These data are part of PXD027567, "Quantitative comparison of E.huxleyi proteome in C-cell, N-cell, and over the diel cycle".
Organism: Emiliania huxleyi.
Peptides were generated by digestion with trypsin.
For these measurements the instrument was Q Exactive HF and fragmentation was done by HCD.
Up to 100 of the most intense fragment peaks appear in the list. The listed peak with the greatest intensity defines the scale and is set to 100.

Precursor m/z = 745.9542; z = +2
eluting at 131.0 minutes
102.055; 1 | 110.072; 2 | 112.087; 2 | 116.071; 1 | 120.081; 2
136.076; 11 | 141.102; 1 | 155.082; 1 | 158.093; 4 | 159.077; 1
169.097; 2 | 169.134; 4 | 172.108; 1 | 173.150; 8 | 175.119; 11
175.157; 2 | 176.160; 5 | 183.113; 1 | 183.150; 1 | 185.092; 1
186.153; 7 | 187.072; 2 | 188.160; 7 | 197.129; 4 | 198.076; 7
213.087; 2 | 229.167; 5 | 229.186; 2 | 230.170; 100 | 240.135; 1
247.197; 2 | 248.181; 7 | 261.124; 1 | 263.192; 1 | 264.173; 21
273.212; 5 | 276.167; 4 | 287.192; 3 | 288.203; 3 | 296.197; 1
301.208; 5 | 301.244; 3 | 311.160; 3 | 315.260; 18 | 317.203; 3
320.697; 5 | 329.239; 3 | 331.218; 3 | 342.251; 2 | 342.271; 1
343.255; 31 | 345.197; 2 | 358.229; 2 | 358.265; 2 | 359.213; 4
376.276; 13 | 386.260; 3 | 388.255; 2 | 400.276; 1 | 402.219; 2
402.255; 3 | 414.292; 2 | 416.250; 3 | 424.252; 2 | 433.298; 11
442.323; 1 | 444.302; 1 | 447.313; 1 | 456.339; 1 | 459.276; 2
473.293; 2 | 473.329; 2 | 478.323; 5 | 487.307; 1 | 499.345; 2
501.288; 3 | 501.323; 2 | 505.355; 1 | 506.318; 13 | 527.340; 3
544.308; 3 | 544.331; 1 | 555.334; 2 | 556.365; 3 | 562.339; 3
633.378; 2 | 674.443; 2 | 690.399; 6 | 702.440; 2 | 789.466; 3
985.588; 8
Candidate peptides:
1. [+229.1629]-LYPVVGAEGK[+229.1629], firm, 99%
Mods: a TMT 6/10/11-plex tag on the N-terminus and a TMT 6/10/11-plex tag on K10
Chemical formula: C64[13C]8H117N13[15N]2O18
Theoretical neutral mass: 1489.8910 Da
Error: +1.9 ppm
Share of listed intensity explained: 52%
Bonds covered: 8 of 9
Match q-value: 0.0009
Order not shown by the fragments: P3-V4
Annotated peaks:
m/z 376.276: y1
m/z 433.298: y2
m/z 562.339: y3
m/z 633.378: y4
m/z 690.399: y5
m/z 789.466: y6
m/z 985.588: y8
m/z 343.255: b1
m/z 506.318: b2
m/z 702.440: b4
m/z 358.265: y1-H2O
m/z 544.331: y3-H2O
m/z 315.260: a1
m/z 478.323: a2
m/z 674.443: a4
m/z 296.197: PVV internal
m/z 102.055: immonium E
m/z 136.076: immonium Y
m/z 230.170: whole tag